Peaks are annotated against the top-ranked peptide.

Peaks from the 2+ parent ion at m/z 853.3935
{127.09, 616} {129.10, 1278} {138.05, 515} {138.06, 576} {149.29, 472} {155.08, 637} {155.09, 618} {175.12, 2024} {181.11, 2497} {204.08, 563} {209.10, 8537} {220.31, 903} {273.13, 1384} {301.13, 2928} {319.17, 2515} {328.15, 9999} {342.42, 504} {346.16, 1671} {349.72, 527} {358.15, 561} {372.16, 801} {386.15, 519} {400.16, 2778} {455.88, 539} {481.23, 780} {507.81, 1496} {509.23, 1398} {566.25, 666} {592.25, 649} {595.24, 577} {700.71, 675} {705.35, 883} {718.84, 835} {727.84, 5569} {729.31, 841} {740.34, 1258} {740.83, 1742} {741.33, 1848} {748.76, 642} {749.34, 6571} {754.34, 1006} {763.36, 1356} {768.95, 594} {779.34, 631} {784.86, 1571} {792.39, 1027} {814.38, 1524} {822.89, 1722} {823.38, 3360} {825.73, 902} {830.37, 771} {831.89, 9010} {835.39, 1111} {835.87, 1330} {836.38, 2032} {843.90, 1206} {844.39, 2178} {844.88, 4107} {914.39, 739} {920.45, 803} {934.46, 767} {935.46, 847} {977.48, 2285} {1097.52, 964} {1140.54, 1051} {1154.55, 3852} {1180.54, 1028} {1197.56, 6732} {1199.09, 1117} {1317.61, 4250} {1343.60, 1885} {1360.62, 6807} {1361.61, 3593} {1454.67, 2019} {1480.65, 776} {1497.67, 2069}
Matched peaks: [(175.12, "y(1)"), (181.11, "a(2)"), (209.10, "b(2)"), (273.13, "internal HY-CO"), (301.13, "internal HY"), (319.17, "y(3)"), (328.15, "b(3)-H2O"), (346.16, "b(3)"), (358.15, "internal HYG"), (481.23, "a(4)"), (509.23, "b(4)"), (566.25, "b(5)"), (729.31, "b(6)"), (740.34, "y(13)-H2O^2+"), (740.83, "y(13)-NH3^2+"), (741.33, "y(13)-NH3^2+ M+1"), (749.34, "y(13)^2+"), (784.86, "y(14)^2+"), (792.39, "y(7)"), (844.39, "precursor-H2O^2+"), (844.88, "precursor-NH3^2+"), (914.39, "b(8)"), (920.45, "y(8)"), (977.48, "y(9)"), (1140.54, "y(10)"), (1180.54, "y(11)-NH3"), (1197.56, "y(11)"), (1343.60, "y(12)-NH3"), (1360.62, "y(12)"), (1480.65, "y(13)-NH3"), (1497.67, "y(13)")]
Plausible peptides:
- HAHYGYGQSTQR[+0.9840]GSR	99%
PTMs: citrullination on R12
Calculated monoisotopic mass: 1704.7717 Da
Error: +0.5 ppm
Protein's organism: Homo sapiens
Observed mass: 1704.772 Da
Residues whose order the peaks leave open: S9-R12, G13-S14

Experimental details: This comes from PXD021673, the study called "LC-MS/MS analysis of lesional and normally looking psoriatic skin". Origin (species): Homo sapiens. Sample details: material: healthy skin; clinical group: healthy volunteer. For digestion, trypsin was used. Instrument = Q Exactive; fragmentation = HCD.